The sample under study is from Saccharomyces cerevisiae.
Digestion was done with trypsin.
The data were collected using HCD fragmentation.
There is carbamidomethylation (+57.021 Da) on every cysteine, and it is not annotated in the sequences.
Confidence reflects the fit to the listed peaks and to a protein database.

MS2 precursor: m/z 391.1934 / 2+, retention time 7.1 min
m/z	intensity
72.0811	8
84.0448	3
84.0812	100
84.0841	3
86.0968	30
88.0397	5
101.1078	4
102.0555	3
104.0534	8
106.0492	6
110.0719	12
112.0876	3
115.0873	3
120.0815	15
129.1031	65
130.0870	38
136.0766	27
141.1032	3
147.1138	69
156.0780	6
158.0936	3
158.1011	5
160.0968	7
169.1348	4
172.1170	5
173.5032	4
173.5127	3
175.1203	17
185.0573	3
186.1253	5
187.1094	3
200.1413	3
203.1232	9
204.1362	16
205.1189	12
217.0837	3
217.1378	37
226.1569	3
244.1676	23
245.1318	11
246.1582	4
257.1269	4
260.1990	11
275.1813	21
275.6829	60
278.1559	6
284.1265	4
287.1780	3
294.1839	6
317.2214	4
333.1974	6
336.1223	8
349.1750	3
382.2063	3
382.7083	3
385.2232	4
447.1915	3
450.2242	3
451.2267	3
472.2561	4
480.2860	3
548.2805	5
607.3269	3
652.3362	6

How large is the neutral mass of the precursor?
Taking the proton mass 1.00728 off the m/z and then multiplying by 2 gives 780.372 Da.

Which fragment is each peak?
ion	m/z
y1	147.1138
y2	204.1362
y3	317.2214
y1-H2O	129.1031
y1-NH3	130.0870
y2-H2O	186.1253
y2-NH3	187.1094
imm(K-NH3)	84.0812
imm(L/I)	86.0968
imm(D)	88.0397
imm(K)	101.1078
imm(F)	120.0815

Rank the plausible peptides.
SFDDLGK (high, 85%) / something unlisted (very low, 15%)

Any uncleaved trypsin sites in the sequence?
Zero missed sites.

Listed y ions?
y1, y2 and y3.

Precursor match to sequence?
The m/z should be 391.1900 in theory, so the error is +8.8 ppm.